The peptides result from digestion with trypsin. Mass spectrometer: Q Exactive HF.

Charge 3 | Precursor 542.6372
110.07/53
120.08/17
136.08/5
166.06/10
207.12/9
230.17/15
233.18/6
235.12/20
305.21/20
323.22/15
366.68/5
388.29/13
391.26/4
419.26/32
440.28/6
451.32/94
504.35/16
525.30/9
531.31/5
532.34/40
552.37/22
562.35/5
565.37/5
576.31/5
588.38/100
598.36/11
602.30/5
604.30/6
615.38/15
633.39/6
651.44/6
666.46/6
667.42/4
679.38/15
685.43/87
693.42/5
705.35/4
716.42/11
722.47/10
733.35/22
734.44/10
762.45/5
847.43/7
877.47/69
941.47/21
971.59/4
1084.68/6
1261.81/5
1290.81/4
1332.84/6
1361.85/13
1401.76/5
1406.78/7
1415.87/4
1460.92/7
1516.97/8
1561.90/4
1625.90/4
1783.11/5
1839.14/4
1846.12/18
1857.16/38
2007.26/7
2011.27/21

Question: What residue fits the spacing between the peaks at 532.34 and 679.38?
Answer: They sit 147.04 apart, and that matches methionine (M) with oxidation (residue mass 147.04).

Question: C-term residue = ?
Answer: Lysine (K).

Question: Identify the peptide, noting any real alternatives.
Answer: (+304.21)-NIM(+15.99)FDPHK(+304.21)
Confidence in the match: very high
Also possible: nothing close

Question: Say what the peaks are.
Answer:
mz,ion
110.07,imm H
120.08,imm F
207.12,PH-28 internal
235.12,PH internal
305.21,intact tag
391.26,a1
419.26,b1
451.32,y1
504.35,a2
532.34,b2
588.38,y2
615.38,b3-64
667.42,y3-18
679.38,b3
685.43,y3
762.45,b4-64
877.47,b5-64
941.47,b5
1625.90,parent

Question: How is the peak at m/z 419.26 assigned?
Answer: The m/z 419.26 peak is b1, meaning the first residue (N), charge 1+.

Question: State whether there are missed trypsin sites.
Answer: There are none.